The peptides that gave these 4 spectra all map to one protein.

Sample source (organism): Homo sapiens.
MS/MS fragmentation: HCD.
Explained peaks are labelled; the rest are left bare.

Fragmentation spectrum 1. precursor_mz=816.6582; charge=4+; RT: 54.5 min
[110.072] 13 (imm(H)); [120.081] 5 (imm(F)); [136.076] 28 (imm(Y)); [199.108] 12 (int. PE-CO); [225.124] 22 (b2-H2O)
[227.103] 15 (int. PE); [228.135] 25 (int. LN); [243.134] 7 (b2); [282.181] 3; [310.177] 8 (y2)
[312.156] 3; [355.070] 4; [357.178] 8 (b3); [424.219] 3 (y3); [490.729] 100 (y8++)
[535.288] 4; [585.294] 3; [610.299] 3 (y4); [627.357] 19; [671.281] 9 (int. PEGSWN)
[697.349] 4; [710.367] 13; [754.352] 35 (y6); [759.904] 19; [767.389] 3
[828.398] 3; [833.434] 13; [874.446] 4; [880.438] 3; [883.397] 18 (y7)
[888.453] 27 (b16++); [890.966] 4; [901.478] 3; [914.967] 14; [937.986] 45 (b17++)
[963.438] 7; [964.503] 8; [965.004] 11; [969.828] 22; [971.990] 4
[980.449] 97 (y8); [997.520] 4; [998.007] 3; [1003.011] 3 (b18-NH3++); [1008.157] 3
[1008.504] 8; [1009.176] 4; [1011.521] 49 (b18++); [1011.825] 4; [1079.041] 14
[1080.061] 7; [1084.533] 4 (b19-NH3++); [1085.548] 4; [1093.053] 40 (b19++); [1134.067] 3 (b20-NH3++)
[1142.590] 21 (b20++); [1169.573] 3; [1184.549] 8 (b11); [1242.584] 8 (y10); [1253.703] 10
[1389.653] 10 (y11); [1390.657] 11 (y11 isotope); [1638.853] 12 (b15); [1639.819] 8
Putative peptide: (ac)-SLNPSRPSSSELVELHVFYVPEGSWNYK (confidence 0.99)

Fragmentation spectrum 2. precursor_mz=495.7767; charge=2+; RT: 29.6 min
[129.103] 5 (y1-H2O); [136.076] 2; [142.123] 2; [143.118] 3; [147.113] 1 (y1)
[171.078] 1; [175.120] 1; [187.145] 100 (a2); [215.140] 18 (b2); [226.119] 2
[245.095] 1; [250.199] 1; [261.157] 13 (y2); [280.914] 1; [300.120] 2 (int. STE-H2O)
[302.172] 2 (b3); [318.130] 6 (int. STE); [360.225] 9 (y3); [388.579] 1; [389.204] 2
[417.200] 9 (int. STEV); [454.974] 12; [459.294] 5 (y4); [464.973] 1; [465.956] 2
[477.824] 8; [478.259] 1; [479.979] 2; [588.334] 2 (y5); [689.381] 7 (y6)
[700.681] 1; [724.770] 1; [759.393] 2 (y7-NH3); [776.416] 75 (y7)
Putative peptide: TISTEVVNK (confidence 0.99)

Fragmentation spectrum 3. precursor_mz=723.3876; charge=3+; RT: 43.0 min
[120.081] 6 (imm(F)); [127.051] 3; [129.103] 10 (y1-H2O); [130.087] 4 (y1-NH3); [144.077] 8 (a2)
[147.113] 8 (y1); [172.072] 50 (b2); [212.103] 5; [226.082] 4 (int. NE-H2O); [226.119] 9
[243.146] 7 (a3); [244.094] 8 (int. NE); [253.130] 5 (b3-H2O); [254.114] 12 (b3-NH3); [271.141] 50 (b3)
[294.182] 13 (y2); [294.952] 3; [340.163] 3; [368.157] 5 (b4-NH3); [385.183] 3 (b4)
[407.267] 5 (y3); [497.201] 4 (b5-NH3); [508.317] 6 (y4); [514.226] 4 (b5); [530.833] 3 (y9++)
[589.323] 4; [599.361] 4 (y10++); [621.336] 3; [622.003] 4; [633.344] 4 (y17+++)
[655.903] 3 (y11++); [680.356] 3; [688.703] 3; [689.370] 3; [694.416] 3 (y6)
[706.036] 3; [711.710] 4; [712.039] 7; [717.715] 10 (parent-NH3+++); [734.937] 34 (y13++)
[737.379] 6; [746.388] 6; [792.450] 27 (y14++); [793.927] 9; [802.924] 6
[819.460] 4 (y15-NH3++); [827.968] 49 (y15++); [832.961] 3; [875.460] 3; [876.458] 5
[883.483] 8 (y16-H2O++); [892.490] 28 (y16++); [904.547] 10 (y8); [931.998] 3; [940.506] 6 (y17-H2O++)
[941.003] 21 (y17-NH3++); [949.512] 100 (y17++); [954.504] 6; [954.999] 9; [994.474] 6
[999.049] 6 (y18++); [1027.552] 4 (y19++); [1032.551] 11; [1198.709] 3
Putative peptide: NGVNEADGTIHRPISVTLFK (confidence 0.99)

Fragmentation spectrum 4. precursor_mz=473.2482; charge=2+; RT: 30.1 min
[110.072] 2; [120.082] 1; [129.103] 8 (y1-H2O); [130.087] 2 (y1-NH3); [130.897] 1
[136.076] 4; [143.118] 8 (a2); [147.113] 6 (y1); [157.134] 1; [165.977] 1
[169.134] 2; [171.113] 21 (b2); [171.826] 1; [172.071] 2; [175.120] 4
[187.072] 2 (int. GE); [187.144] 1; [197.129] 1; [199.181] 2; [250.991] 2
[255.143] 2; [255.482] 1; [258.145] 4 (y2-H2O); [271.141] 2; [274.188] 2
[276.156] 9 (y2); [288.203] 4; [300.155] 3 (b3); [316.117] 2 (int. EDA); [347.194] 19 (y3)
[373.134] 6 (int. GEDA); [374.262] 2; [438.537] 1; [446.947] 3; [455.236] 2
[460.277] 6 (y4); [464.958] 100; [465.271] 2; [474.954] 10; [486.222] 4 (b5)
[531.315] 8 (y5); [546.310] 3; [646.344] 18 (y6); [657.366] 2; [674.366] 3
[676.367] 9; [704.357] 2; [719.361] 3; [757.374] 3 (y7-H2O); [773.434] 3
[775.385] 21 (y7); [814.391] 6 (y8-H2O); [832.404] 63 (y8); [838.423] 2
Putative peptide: LGEDAIAEK (confidence 0.99)

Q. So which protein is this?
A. Spermatogenesis-associated protein 1 (SPATA1, Q5VX52).

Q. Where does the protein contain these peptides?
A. SLNPSRPSSSELVELHVFYVPEGSWNYK (24-51), TISTEVVNK (54-62), LGEDAIAEK (88-96), NGVNEADGTIHRPISVTLFK (160-179).

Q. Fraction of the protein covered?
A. 66 of the 459 residues, or 14%.